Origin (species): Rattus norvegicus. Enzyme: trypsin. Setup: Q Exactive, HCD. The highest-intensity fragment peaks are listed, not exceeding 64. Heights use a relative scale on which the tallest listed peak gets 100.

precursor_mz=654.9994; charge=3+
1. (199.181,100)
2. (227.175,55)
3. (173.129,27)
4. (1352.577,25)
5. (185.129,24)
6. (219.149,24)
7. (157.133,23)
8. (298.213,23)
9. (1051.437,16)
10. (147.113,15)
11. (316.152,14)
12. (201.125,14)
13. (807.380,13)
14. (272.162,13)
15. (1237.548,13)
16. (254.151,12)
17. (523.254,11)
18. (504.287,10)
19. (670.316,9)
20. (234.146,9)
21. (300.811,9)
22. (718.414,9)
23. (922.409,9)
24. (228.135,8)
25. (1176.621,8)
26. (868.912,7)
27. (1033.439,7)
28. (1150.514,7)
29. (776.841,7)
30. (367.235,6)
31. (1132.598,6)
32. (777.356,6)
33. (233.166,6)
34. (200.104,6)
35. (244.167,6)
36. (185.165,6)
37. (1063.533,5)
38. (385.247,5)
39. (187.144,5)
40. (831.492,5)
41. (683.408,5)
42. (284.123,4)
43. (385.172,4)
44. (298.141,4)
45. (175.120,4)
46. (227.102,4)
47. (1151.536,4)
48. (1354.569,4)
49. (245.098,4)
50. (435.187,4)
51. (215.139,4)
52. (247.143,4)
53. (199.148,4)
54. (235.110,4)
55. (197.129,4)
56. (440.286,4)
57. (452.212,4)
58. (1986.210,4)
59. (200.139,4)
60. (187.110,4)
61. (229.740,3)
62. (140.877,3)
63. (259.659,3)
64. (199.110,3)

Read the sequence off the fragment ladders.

For the precursor at m/z 654.9994 in charge state 3+, the neutral mass is 1961.976 Da.

Series: y; read from: C-terminus; start: water plus a proton (19.018):
y1 147.113: +128.095 = K
y2 234.146: +87.033 = S
y ion 452.212: +218.066 = a gap consistent with A + M(+15.99), or M + S
y ion 523.254: +71.042 = A
y ion 670.316: +147.062 = F
y ion 807.380: +137.064 = H
y ion 922.409: +115.029 = D
y ion 1051.437: +129.028 = E
y ion 1150.514: +99.077 = V
y ion 1237.548: +87.034 = S
y ion 1352.577: +115.029 = D
Taking the last y ion from MH+ leaves 610.41 = an unread stretch

The b series is read from the N-terminus and starts from a proton (1.007):
b2 227.175: +226.168 = perhaps L/I + L/I
b3 298.213: +71.038 = A

Given the precursor mass, the b ion at 298.213 and the y ion at 1352.577 break bonds that are 313.20 apart: an unread stretch

So far the sequence reads <226.168>A<313.20>DSVEDHFA<218.066>SK, with masses in place of the unread parts.

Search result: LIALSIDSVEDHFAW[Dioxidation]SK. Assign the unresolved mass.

226.168 Da is LI, whose residues add up to 226.168.
313.20 Da is LSI, whose residues add up to 313.200.
218.066 Da is W[Dioxidation], whose residues add up to 218.069.
Peptide mass: 1961.973 Da (calculated).

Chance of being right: 0.90
Fragment ions: y1 at 147.113, int. IA-28 at 157.133, int. LS-28 at 173.129, int. IA at 185.129, int. SV at 187.110, a2 at 199.181, int. LS at 201.125, b2 at 227.175, y2 at 234.146, int. ALS-18 at 254.151, int. ALS at 272.162, int. SID-18 at 298.141, b3 at 298.213, int. SID at 316.152, int. IALS at 385.247, y3-17 at 435.187, y3 at 452.212, y4 at 523.254, y5 at 670.316, y13^2 at 776.841, y6 at 807.380, y15^2 at 868.912, y7 at 922.409, y8-18 at 1033.439, y8 at 1051.437, y9 at 1150.514, y10 at 1237.548, y11 at 1352.577